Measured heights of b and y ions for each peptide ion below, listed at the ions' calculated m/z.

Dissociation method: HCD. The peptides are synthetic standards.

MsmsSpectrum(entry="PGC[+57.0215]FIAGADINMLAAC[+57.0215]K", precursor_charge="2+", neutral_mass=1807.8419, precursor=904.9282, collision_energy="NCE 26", ions={147.113: (5, "y1"), 155.081: (1, "b2"), 307.143: (22, "y2"), 315.112: (37, "b3"), 378.181: (22, "y3"), 449.218: (26, "y4"), 462.181: (52, "b4"), 562.302: (10, "y5"), 575.265: (63, "b5"), 646.302: (51, "b6"), 693.342: (8, "y6"), 703.323: (9, "b7"), 774.360: (13, "b8"), 807.385: (13, "y7"), 827.891: (4, "y15++"), 889.387: (11, "b9"), 920.469: (15, "y8"), 1002.471: (7, "b10"), 1035.496: (28, "y9"), 1106.533: (15, "y10"), 1116.514: (4, "b11"), 1163.555: (85, "y11"), 1234.592: (100, "y12"), 1247.555: (6, "b12"), 1347.676: (26, "y13"), 1360.639: (5, "b13"), 1431.676: (6, "b14"), 1494.744: (10, "y14"), 1502.713: (5, "b15")})

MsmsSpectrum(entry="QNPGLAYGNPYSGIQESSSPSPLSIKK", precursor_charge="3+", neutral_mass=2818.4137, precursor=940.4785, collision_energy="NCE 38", ions={147.113: (32, "y1"), 243.109: (75, "b2"), 275.208: (66, "y2"), 343.234: (8, "y6++"), 388.292: (17, "y3"), 397.183: (12, "b4"), 475.324: (56, "y4"), 510.267: (13, "b5"), 581.304: (19, "b6"), 685.461: (94, "y6"), 772.493: (15, "y7"), 869.545: (100, "y8"), 915.432: (20, "b9"), 956.578: (41, "y9"), 1043.609: (25, "y10"), 1130.642: (46, "y11"), 1259.684: (33, "y12"), 1387.743: (29, "y13"), 1500.827: (12, "y14"), 1557.848: (12, "y15"), 1644.880: (13, "y16")})

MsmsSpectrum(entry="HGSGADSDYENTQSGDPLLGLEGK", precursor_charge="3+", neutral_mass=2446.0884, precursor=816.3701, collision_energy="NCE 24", ions={147.113: (4, "y1"), 195.088: (6, "b2"), 204.134: (27, "y2"), 282.120: (2, "b3"), 333.177: (34, "y3"), 339.141: (1, "b4"), 410.178: (8, "b5"), 413.755: (25, "y8++"), 445.667: (8, "b9++"), 446.261: (11, "y4"), 503.282: (67, "y5"), 510.189: (11, "b10++"), 525.205: (13, "b6"), 543.295: (3, "y11++"), 567.210: (5, "b11++"), 607.325: (8, "y12++"), 612.237: (8, "b7"), 616.366: (34, "y6"), 617.734: (76, "b12++"), 657.849: (6, "y13++"), 681.763: (4, "b13++"), 714.870: (5, "y14++"), 725.279: (29, "b14++"), 727.264: (45, "b8"), 729.451: (4, "y7"), 826.503: (97, "y8"), 859.830: (8, "b17++"), 890.328: (45, "b9"), 916.372: (10, "b18++"), 941.530: (15, "y9"), 972.914: (5, "b19++"), 998.552: (67, "y10"), 1001.425: (5, "b20++"), 1019.370: (64, "b10"), 1057.967: (3, "b21++"), 1085.584: (100, "y11"), 1122.488: (1, "b22++"), 1133.413: (39, "b11"), 1213.642: (23, "y12"), 1234.461: (18, "b12"), 1314.690: (8, "y13"), 1362.519: (8, "b13"), 1428.733: (5, "y14"), 1449.551: (2, "b14"), 1506.573: (1, "b15"), 1557.776: (1, "y15"), 1621.600: (15, "b16")})

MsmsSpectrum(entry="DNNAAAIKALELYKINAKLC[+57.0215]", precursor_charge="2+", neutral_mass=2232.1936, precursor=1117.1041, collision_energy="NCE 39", ions={179.048: (28, "y1"), 230.077: (95, "b2"), 292.133: (27, "y2"), 344.120: (82, "b3"), 415.157: (100, "b4"), 420.228: (40, "y3"), 486.194: (51, "b5"), 491.265: (15, "y4"), 557.231: (48, "b6"), 605.308: (16, "y5"), 670.315: (10, "b7"), 718.403: (44, "y12++"), 846.487: (24, "y7"), 869.448: (19, "b9"), 874.511: (5, "y15++"), 945.548: (10, "y17++"), 982.532: (6, "b10"), 1009.550: (6, "y8"), 1111.574: (9, "b11"), 1122.634: (3, "y9"), 1224.658: (4, "b12"), 1364.761: (3, "y11"), 1435.798: (5, "y12"), 1563.893: (5, "y13"), 1676.977: (4, "y14")})

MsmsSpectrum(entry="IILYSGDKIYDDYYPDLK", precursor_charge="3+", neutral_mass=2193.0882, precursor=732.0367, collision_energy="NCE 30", ions={147.113: (24, "y1"), 227.175: (100, "b2"), 260.197: (48, "y2"), 340.259: (17, "b3"), 375.224: (3, "y3"), 472.277: (84, "y4"), 635.340: (16, "y5"), 652.806: (6, "y10++"), 716.853: (7, "y11++"), 780.385: (3, "b13++"), 798.403: (15, "y6"), 802.878: (9, "y13++"), 846.394: (35, "y14++"), 890.498: (6, "b8"), 913.430: (18, "y7"), 927.925: (38, "y15++"), 984.467: (72, "y16++"), 1028.457: (11, "y8"), 1041.009: (8, "y17++"), 1191.520: (27, "y9"), 1304.604: (15, "y10"), 1432.699: (3, "y11")})

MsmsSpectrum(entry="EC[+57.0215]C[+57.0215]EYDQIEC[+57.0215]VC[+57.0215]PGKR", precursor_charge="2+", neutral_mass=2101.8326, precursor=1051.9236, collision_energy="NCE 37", ions={175.119: (97, "y1"), 290.081: (89, "b2"), 450.111: (50, "b3"), 457.288: (100, "y4"), 617.319: (72, "y5"), 876.418: (59, "y7"), 1005.460: (79, "y8"), 1118.545: (51, "y9"), 1246.603: (82, "y10"), 1361.630: (53, "y11")})